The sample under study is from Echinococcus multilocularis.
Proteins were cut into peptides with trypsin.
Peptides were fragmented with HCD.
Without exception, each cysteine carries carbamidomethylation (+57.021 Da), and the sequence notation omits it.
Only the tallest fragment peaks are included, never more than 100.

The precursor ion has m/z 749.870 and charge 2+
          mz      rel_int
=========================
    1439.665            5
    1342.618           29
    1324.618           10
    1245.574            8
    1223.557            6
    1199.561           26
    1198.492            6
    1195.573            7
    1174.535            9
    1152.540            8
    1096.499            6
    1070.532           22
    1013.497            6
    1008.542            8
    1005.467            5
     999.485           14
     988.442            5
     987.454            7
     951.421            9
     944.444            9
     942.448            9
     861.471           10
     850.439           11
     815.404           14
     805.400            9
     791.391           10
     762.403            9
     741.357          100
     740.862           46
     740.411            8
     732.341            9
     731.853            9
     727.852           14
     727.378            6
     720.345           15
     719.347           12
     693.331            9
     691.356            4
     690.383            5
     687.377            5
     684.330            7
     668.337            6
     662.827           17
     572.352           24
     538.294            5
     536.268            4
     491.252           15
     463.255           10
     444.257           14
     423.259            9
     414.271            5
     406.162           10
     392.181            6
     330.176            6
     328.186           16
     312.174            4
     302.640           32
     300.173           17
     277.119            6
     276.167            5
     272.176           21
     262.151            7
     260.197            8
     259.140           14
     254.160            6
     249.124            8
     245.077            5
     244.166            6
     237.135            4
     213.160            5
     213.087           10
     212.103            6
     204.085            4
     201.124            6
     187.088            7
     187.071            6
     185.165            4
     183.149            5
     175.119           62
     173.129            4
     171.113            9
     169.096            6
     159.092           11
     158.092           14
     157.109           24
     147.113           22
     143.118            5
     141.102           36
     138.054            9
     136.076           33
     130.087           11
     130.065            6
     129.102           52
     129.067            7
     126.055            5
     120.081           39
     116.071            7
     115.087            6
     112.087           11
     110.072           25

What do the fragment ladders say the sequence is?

From precursor m/z 749.870 and charge 2+, the neutral mass comes to 1497.725 Da.

y-ion ladder, read starting at the C-terminus, from H2O plus a proton (19.018):
y1 175.119: +156.101 = R
y2 276.167: +101.048 = T
y? 668.337: +392.170 = an unresolved gap
y? 815.404: +147.067 = F
y? 944.444: +129.040 = E
y? 1174.535: +230.091 = possibly E + T, or M + V
y? 1245.574: +71.039 = A
y? 1342.618: +97.044 = P
Step from the last y ion to MH+: 156.11 = R

Reading the b ions from the N-terminus, with a proton (1.007) as the start:
b2 254.160: +253.153 = possibly P + R
b? 684.330: +430.170 = an unresolved gap
b? 1005.467: +321.137 = an unresolved gap
b? 1152.540: +147.073 = F
b? 1223.557: +71.017 = A
b? 1324.618: +101.061 = T
(MH+ - H2O) less the final b ion: 156.10 = R

Between the cleavages of b 1005.467 and y 668.337, by the precursor mass: 174.06 = possibly S + S

Result: RPA<gap 230.091>EF<gap 174.06>FATR, incomplete where a mass is shown.

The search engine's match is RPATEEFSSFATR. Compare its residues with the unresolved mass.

TE accounts for the 230.091 gap (calc. 230.090).
SS accounts for the 174.06 gap (calc. 174.064).
The peptide's calculated mass is 1497.721 Da.

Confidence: near certain, 99%
Peak labels: {"y1": 175.119, "y2": 276.167, "y6": 668.337, "y7": 815.404, "y8": 944.444, "y10": 1174.535, "y11": 1245.574, "y12": 1342.618, "b2": 254.160, "b6": 684.330, "b9": 1005.467, "b10": 1152.540, "b11": 1223.557, "b12": 1324.618, "y1-H2O": 157.109, "y1-NH3": 158.092, "y2-NH3": 259.140, "y3-NH3": 330.176, "b2-NH3": 237.135, "b9-H2O": 987.454, "b9-NH3": 988.442, "a11": 1195.573, "parent-H2O++": 740.862, "parent-NH3++": 741.357, "EEF internal": 406.162, "immonium R-NH3": 112.087, "immonium F": 120.081}